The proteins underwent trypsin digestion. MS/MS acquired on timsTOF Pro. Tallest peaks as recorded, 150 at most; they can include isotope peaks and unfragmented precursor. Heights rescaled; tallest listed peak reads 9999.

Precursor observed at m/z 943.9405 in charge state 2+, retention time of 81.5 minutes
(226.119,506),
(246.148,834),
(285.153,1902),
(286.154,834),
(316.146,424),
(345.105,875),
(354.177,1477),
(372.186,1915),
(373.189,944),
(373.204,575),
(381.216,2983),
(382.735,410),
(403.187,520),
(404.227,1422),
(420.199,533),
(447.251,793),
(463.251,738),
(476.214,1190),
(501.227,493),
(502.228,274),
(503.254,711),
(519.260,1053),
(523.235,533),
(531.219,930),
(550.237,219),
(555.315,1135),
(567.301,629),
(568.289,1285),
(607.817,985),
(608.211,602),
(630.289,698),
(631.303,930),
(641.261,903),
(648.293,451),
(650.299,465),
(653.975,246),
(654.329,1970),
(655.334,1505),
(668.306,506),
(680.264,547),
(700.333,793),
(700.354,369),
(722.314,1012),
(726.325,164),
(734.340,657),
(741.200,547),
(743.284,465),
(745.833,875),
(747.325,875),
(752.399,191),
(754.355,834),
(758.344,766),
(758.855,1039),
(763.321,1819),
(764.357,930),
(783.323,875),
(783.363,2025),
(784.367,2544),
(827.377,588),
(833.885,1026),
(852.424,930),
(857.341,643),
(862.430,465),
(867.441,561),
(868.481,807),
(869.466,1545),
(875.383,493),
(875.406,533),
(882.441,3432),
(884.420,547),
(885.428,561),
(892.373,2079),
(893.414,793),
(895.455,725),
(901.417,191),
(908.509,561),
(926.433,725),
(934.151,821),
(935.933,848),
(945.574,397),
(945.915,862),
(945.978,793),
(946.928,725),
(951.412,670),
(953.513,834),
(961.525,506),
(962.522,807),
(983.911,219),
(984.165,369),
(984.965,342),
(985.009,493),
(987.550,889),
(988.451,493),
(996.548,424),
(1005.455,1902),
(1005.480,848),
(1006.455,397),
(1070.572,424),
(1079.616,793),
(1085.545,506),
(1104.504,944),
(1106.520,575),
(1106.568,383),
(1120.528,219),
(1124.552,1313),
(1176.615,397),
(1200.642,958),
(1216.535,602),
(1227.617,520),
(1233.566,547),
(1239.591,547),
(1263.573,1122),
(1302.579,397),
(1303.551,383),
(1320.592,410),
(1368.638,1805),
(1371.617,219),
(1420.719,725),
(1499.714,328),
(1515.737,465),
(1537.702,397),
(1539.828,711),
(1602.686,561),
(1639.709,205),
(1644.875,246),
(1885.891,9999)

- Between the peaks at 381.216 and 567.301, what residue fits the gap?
  Peak-to-peak difference 186.085; matches tryptophan (W), residue mass 186.079.

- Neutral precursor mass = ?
  From (m/z − 1.00728) × 2 we get 1885.866 Da.

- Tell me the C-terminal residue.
  S, serine.

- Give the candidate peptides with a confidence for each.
  NAVSFEDELVESWFKS, 99%

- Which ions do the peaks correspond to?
    285.153 b3
  286.154 b3 M+1
  354.177 b4-H2O
  372.186 b4
  373.189 b4 M+1
  381.216 y3
  502.228 int. VESW
  519.260 b5
  567.301 y4
  630.289 b6-H2O
  648.293 b6
  654.329 y5
  655.334 y5 M+1
  758.344 y12²⁺
  763.321 b7
  783.363 y6
  882.441 y7
  892.373 b8
  1005.455 b9
  1006.455 b9 M+1
  1104.504 b10
  1106.568 y9-H2O
  1124.552 y9
  1216.535 b11-NH3
  1233.566 b11
  1239.591 y10
  1302.579 b12-H2O
  1303.551 b12-NH3
  1320.592 b12
  1368.638 y11

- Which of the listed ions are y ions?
  y3, y4, y5, y6, y7, y9, y10, y11 and y12.

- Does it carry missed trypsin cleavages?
  The peptide has 1, after K15.

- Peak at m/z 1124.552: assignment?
  Assignment for m/z 1124.552: y9, i.e. the last 9 residues (ELVESWFKS), charge 1+.

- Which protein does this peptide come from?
  Selenocysteine lyase/Cysteine desulfurase (SAMN05444388_11558, A0A1M5V0B9), residues 480 to 495.